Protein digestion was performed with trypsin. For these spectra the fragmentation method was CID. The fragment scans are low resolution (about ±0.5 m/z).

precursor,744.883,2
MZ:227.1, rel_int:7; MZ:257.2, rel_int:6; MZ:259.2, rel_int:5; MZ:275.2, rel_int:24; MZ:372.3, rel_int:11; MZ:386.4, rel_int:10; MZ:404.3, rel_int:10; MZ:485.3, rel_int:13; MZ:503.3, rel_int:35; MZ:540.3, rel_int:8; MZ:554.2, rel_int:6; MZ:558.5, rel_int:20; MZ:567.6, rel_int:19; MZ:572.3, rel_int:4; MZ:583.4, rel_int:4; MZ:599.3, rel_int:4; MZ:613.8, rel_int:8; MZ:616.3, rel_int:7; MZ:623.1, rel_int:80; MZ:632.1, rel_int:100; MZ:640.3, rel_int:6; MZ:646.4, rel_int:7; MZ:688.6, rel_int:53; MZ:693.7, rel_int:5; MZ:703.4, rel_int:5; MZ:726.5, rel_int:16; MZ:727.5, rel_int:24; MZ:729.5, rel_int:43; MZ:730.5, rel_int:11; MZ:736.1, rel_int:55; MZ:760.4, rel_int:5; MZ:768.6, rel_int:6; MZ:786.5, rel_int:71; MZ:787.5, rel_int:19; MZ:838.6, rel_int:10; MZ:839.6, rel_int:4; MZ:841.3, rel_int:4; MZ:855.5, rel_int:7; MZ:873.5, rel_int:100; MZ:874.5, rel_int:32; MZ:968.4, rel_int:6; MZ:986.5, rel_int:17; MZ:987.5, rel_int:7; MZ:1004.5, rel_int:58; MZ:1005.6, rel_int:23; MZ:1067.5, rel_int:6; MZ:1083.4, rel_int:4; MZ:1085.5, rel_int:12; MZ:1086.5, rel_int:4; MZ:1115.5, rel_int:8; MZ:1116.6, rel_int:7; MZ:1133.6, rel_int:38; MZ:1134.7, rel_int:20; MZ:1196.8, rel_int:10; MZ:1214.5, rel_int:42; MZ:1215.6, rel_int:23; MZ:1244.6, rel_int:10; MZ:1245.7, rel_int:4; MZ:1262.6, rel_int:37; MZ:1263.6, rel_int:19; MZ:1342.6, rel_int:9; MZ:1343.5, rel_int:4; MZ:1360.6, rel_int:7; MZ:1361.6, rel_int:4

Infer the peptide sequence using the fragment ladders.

The precursor ion at m/z 744.883 carries charge 2+, so its neutral mass is 1487.751 Da.

y series (read from the C-terminus; start 19.018, water plus a proton):
y2 275.2: +256.2 = a gap consistent with K/Q + K/Q
y3 404.3: +129.1 = E
y4 503.3: +99.0 = V
y6 729.5: +226.2 = possibly E + P, or L/I + L/I
y7 786.5: +57.0 = G
y8 873.5: +87.0 = S
y9 1004.5: +131.0 = M
y10 1133.6: +129.1 = E
y11 1262.6: +129.0 = E
Gap from the last y ion to MH+: 226.2 = possibly E + P, or L/I + L/I

b series, read from the N-terminus, starting from a proton (1.007):
b2 227.1: +226.1 = possibly E + P, or L/I + L/I
b4 485.3: +258.2 = a gap consistent with E + E
b5 616.3: +131.0 = M
b6 703.4: +87.1 = S
b7 760.4: +57.0 = G
b9 986.5: +226.1 = possibly E + P, or L/I + L/I
b10 1085.5: +99.0 = V
b11 1214.5: +129.0 = E
b12 1342.6: +128.1 = K/Q
What is left from the last b ion to MH+ less water: 128.1 = K/Q

These steps get as far as [226.1]EEMSG[226.1]VE(K/Q)(K/Q), leaving the gaps open.

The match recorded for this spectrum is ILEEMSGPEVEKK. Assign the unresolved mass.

226.1: IL, 226.168 by calculation
226.1: PE, 226.095 by calculation
Its calculated mass is 1487.754 Da, and the precursor gives 1487.751.

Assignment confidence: 0.99
Labelled peaks: 227.1 [b2]; 257.2 [y2-18]; 275.2 [y2]; 404.3 [y3]; 485.3 [b4]; 503.3 [y4]; 558.5 [y10-18(2+)]; 567.6 [y10(2+)]; 599.3 [b5-17]; 616.3 [b5]; 632.1 [y11(2+)]; 688.6 [y12(2+)]; 703.4 [b6]; 729.5 [y6]; 730.5 [y6 isotope]; 736.1 [p-18(2+)]; 760.4 [b7]; 786.5 [y7]; 787.5 [y7 isotope]; 855.5 [y8-18]; 873.5 [y8]; 874.5 [y8 isotope]; 968.4 [b9-18]; 986.5 [b9]; 1004.5 [y9]; 1005.6 [y9 isotope]; 1067.5 [b10-18]; 1085.5 [b10]; 1086.5 [b10 isotope]; 1115.5 [y10-18]; 1133.6 [y10]; 1134.7 [y10 isotope]; 1214.5 [b11]; 1215.6 [b11 isotope]; 1244.6 [y11-18]; 1245.7 [y11-18 isotope]; 1262.6 [y11]; 1263.6 [y11 isotope]; 1342.6 [b12]; 1343.5 [b12 isotope]